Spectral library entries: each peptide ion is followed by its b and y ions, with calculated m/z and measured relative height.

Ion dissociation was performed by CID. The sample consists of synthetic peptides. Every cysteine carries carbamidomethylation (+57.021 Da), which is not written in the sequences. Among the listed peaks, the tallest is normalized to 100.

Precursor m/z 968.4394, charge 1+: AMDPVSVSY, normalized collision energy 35
```
269.1132 ... 1 (y2),
318.1118 ... 1 (b3),
368.1816 ... 1 (y3),
415.1646 ... 1 (b4),
455.2137 ... 1 (y4),
514.2330 ... 6 (b5),
554.2820 ... 1 (y5),
601.2650 ... 6 (b6),
651.3348 ... 16 (y6),
700.3334 ... 100 (b7),
766.3618 ... 5 (y7),
787.3655 ... 28 (b8),
897.4022 ... 1 (y8)
```

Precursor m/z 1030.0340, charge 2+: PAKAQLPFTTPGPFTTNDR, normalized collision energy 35
```
290.1459 ... 1 (y2),
297.1921 ... 1 (b3),
368.2292 ... 2 (b4),
404.1888 ... 1 (y3),
496.2878 ... 3 (b5),
505.2365 ... 1 (y4),
528.2979 ... 1 (b10(2+)),
553.2673 ... 1 (y10(2+)),
603.7911 ... 1 (y11(2+)),
605.3350 ... 1 (b12(2+)),
606.2842 ... 2 (y5),
609.3719 ... 25 (b6),
677.3253 ... 1 (y12(2+)),
706.4246 ... 1 (b7),
725.8517 ... 1 (y13(2+)),
727.3956 ... 1 (b14(2+)),
753.3526 ... 1 (y6),
782.3937 ... 1 (y14(2+)),
828.4432 ... 1 (b16(2+)),
846.4230 ... 1 (y15(2+)),
850.4053 ... 3 (y7),
853.4930 ... 3 (b8),
885.4647 ... 1 (b17(2+)),
907.4268 ... 2 (y8),
945.9891 ... 11 (y17(2+)),
954.5407 ... 8 (b9),
981.5076 ... 2 (y18(2+)),
1004.4796 ... 45 (y9),
1055.5884 ... 18 (b10),
1105.5272 ... 13 (y10),
1152.6411 ... 1 (b11),
1206.5750 ... 8 (y11),
1209.6626 ... 1 (b12),
1306.7155 ... 1 (b13),
1353.6433 ... 3 (y12),
1450.6962 ... 100 (y13),
1453.7838 ... 2 (b14),
1554.8315 ... 1 (b15),
1563.7802 ... 13 (y14),
1655.8792 ... 1 (b16),
1691.8387 ... 4 (y15),
1762.8759 ... 6 (y16),
1769.9221 ... 1 (b17),
1884.9491 ... 6 (b18),
1890.9708 ... 1 (y17),
1962.0079 ... 1 (y18)
```

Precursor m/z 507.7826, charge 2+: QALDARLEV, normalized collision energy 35
```
200.1030 ... 1 (b2),
247.1288 ... 1 (y2),
294.1792 ... 1 (y5(2+)),
313.1870 ... 1 (b3),
328.1797 ... 1 (b6(2+)),
360.2129 ... 1 (y3),
408.2347 ... 2 (y7(2+)),
428.2140 ... 1 (b4),
449.2431 ... 7 (b8(2+)),
499.2511 ... 100 (b5),
516.3140 ... 3 (y4),
587.3511 ... 4 (y5),
655.3522 ... 1 (b6),
702.3781 ... 4 (y6),
768.4363 ... 1 (b7),
815.4622 ... 3 (y7),
886.4993 ... 1 (y8),
897.4789 ... 2 (b8)
```

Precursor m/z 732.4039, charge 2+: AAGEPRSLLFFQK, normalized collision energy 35
```
275.1714 ... 8 (y2),
291.6534 ... 1 (b6(2+)),
329.1456 ... 5 (b4),
335.1694 ... 1 (b7(2+)),
422.2398 ... 26 (y3),
426.1983 ... 1 (b5),
448.2534 ... 1 (b9(2+)),
519.8083 ... 1 (y8(2+)),
521.7877 ... 9 (b10(2+)),
568.3348 ... 100 (y9(2+)),
569.3082 ... 29 (y4),
582.2994 ... 6 (b6),
595.3218 ... 9 (b11(2+)),
632.8561 ... 3 (y10(2+)),
659.3511 ... 7 (b12(2+)),
661.3668 ... 16 (y11(2+)),
669.3315 ... 4 (b7),
682.3923 ... 11 (y5),
696.8853 ... 6 (y12(2+)),
782.4155 ... 16 (b8),
795.4763 ... 4 (y6),
882.5084 ... 4 (y7),
895.4996 ... 60 (b9),
1038.6095 ... 1 (y8),
1042.5680 ... 87 (b10),
1135.6622 ... 21 (y9),
1189.6365 ... 62 (b11),
1264.7048 ... 1 (y10),
1317.6949 ... 44 (b12),
1321.7263 ... 2 (y11)
```

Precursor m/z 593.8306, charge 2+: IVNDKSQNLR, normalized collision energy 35
```
175.1190 ... 2 (y1),
213.1598 ... 11 (b2),
288.2030 ... 3 (y2),
309.1719 ... 1 (y5(2+)),
327.2027 ... 5 (b3),
329.1819 ... 2 (b6(2+)),
373.2194 ... 11 (y6(2+)),
393.2112 ... 1 (b7(2+)),
402.2459 ... 8 (y3),
430.7329 ... 4 (y7(2+)),
442.2296 ... 15 (b4),
450.2327 ... 1 (b8(2+)),
487.7543 ... 100 (y8(2+)),
506.7747 ... 1 (b9(2+)),
530.3045 ... 13 (y4),
537.2885 ... 44 (y9(2+)),
570.3246 ... 9 (b5),
617.3365 ... 72 (y5),
657.3566 ... 4 (b6),
745.4315 ... 36 (y6),
785.4152 ... 2 (b7),
860.4584 ... 18 (y7),
899.4581 ... 2 (b8),
974.5014 ... 36 (y8),
1012.5422 ... 3 (b9),
1073.5698 ... 1 (y9)
```

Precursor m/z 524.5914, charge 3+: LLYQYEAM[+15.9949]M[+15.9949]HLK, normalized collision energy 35
```
147.1128 ... 1 (y1),
199.1315 ... 7 (y3(2+)),
227.1754 ... 5 (b2),
260.1969 ... 1 (y2),
346.1669 ... 1 (y5(2+)),
381.6855 ... 1 (y6(2+)),
390.2387 ... 1 (b3),
397.2558 ... 1 (y3),
446.2068 ... 1 (y7(2+)),
518.2973 ... 1 (b4),
544.2912 ... 1 (y4),
591.7678 ... 2 (y9(2+)),
656.7887 ... 1 (b10(2+)),
673.2994 ... 100 (y10(2+)),
681.3607 ... 1 (b5),
691.3266 ... 1 (y5),
713.3307 ... 1 (b11(2+)),
729.8414 ... 9 (y11(2+)),
762.3637 ... 1 (y6),
810.4033 ... 1 (b6),
881.4404 ... 1 (b7),
891.4063 ... 1 (y7),
1054.4696 ... 1 (y8),
1175.5111 ... 1 (b9),
1182.5282 ... 1 (y9),
1312.5701 ... 1 (b10)
```

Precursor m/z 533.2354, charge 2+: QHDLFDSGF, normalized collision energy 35
```
166.0863 ... 34 (y1),
223.1077 ... 16 (y2),
247.6215 ... 1 (b4(2+)),
266.1248 ... 1 (b2),
310.1397 ... 10 (y3),
321.1557 ... 1 (b5(2+)),
381.1517 ... 7 (b3),
422.1852 ... 9 (b7(2+)),
425.1667 ... 50 (y4),
450.6960 ... 100 (b8(2+)),
469.2061 ... 2 (y8(2+)),
494.2358 ... 13 (b4),
572.2351 ... 6 (y5),
641.3042 ... 17 (b5),
685.3192 ... 4 (y6),
756.3311 ... 16 (b6),
800.3461 ... 3 (y7),
843.3632 ... 17 (b7),
900.3846 ... 70 (b8)
```

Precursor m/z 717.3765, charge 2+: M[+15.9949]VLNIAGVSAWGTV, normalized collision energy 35
```
219.1339 ... 1 (y2),
247.1111 ... 1 (b2),
276.1554 ... 2 (y3),
360.1952 ... 3 (b3),
462.2347 ... 7 (y4),
474.2381 ... 3 (b4),
533.2719 ... 3 (y5),
587.3221 ... 22 (b5),
620.3038 ... 100 (y6),
658.3593 ... 33 (b6),
719.3723 ... 1 (y7),
776.3937 ... 10 (y8),
814.4492 ... 89 (b8),
847.4308 ... 18 (y9),
901.4811 ... 5 (b9),
960.5149 ... 2 (y10),
972.5182 ... 6 (b10),
1074.5579 ... 3 (y11),
1158.5975 ... 9 (b11),
1187.6418 ... 1 (y12),
1215.6190 ... 7 (b12),
1316.6667 ... 1 (b13)
```

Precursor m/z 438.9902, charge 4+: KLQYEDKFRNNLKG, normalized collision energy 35
```
159.1128 ... 1 (y3(2+)),
204.1343 ... 2 (y2),
216.1343 ... 1 (y4(2+)),
242.1863 ... 6 (b2),
267.1577 ... 1 (b4(2+)),
273.1557 ... 1 (y5(2+)),
283.4961 ... 1 (y7(3+)),
317.2183 ... 1 (y3),
326.1944 ... 17 (y8(3+)),
331.6790 ... 1 (b5(2+)),
351.2063 ... 4 (y6(2+)),
364.5367 ... 100 (y9(3+)),
370.2449 ... 3 (b3),
389.1925 ... 1 (b6(2+)),
403.5523 ... 2 (b9(3+)),
407.5509 ... 2 (y10(3+)),
424.7405 ... 27 (y7(2+)),
453.2400 ... 1 (b7(2+)),
461.9054 ... 4 (y11(3+)),
479.5809 ... 1 (b11(3+)),
488.7880 ... 11 (y8(2+)),
504.5916 ... 15 (y12(3+)),
517.2756 ... 8 (b12(3+)),
533.3082 ... 4 (b4),
542.2863 ... 96 (y13(3+)),
545.3042 ... 3 (y5),
546.3015 ... 24 (y9(2+)),
604.8248 ... 1 (b9(2+)),
610.8228 ... 3 (y10(2+)),
662.3508 ... 7 (b5),
692.3544 ... 13 (y11(2+)),
718.8677 ... 2 (b11(2+)),
756.3837 ... 2 (y12(2+)),
775.4097 ... 4 (b12(2+)),
777.3777 ... 3 (b6),
839.4572 ... 1 (b13(2+)),
848.4737 ... 1 (y7),
905.4727 ... 1 (b7),
976.5687 ... 1 (y8),
1052.5411 ... 1 (b8),
1091.5956 ... 1 (y9)
```